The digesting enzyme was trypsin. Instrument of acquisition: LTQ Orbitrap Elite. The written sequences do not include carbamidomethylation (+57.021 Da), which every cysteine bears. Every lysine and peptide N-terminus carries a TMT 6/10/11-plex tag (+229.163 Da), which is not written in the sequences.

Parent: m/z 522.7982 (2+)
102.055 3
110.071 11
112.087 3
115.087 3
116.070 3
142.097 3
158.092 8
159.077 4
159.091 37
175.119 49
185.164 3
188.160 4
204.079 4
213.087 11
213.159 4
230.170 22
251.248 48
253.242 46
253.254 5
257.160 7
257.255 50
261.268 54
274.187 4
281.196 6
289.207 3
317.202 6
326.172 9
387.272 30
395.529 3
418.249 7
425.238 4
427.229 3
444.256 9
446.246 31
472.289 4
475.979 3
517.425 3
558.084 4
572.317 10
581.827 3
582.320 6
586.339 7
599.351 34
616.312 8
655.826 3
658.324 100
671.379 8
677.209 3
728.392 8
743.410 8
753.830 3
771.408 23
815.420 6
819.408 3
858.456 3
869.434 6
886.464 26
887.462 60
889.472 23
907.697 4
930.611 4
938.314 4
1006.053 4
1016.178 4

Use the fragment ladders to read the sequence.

Since the precursor at m/z 522.7982 has charge 2+, its neutral mass is 1043.582 Da.

Reading from the C-terminal end, the y series starts at water plus a proton (19.018):
y1 175.119: +156.101 = R
y2 274.187: +99.068 = V
y3 387.272: +113.085 = L/I
y5 599.351: +212.079 = a gap that may be D + P (this step gives no order)
y6 728.392: +129.041 = E
Final y -> MH+: 316.20 = S with the terminal +229.16

b ladder (N-terminus first), start = proton (1.007):
b1 317.202: +316.195 = S with the terminal +229.16
b2 446.246: +129.044 = E
b4 658.324: +212.078 = a gap that may be D + P (this step gives no order)
b5 771.408: +113.084 = L/I
Last b -> MH+ - H2O (whole peptide): 255.17 = a gap that may be R + V (this step gives no order)

That gives SE(212.078 Da)LVR; these steps do not settle the rest. Each L may be isoleucine.

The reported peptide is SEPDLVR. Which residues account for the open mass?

- PD: calculated 212.080, observed 212.078
Peptide mass: 1043.581 Da (calculated).

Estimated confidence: 0.95
Fragment annotation:
mz,ion
658.324,b4
175.119,y1
599.351,y5
446.246,b2
387.272,y3
771.408,b5
230.170,tag ion
326.172,internal-PDL
743.410,a5
158.092,y1-NH3
728.392,y6
418.249,a2
257.160,y2-NH3
317.202,b1
582.320,y5-NH3
274.187,y2
425.238,internal-PDLV
112.087,Imm-R-NH3
289.207,a1
102.055,Imm-E